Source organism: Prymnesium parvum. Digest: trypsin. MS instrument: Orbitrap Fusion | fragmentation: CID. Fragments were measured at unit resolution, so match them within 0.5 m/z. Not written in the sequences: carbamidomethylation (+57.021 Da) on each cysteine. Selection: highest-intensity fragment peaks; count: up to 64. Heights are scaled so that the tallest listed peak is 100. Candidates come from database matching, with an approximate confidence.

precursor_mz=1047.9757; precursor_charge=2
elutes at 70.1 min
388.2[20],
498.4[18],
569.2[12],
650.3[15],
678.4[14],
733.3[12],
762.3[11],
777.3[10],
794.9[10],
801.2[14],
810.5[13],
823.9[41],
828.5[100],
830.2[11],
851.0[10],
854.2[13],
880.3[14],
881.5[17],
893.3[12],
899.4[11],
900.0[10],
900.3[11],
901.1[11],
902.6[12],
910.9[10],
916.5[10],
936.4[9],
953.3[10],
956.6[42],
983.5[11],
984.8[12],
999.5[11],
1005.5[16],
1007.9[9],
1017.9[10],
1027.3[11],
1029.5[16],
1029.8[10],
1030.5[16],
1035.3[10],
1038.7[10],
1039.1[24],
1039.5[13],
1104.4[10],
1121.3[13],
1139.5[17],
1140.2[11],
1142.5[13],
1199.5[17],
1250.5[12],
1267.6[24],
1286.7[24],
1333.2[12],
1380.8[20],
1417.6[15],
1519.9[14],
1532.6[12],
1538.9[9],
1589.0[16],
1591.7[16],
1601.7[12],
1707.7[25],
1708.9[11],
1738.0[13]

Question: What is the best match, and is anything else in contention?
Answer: VSFDNDMSGWKPSQQPGSK
Est. probability: 99%

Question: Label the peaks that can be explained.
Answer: y4 = 388.2 | a6 = 650.3 | b6 = 678.4 | y8-H2O = 810.5 | y15^2 = 823.9 | y8 = 828.5 | y16^2 = 881.5 | b9-NH3 = 936.4 | b9 = 953.3 | y9 = 956.6 | parent-H2O^2 = 1039.1 | b10 = 1139.5 | y10 = 1142.5 | y11 = 1199.5 | b11-NH3 = 1250.5 | b11 = 1267.6 | y12 = 1286.7 | y13 = 1417.6 | y14 = 1532.6 | b15 = 1707.7

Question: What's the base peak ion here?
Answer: Peak at m/z 828.5, assigned y8: the last 8 residues (PSQQPGSK), charge 1+.

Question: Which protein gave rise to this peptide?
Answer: Uncharacterized protein (AB1Y20_015775, A0AB34K162), residues 37 to 55.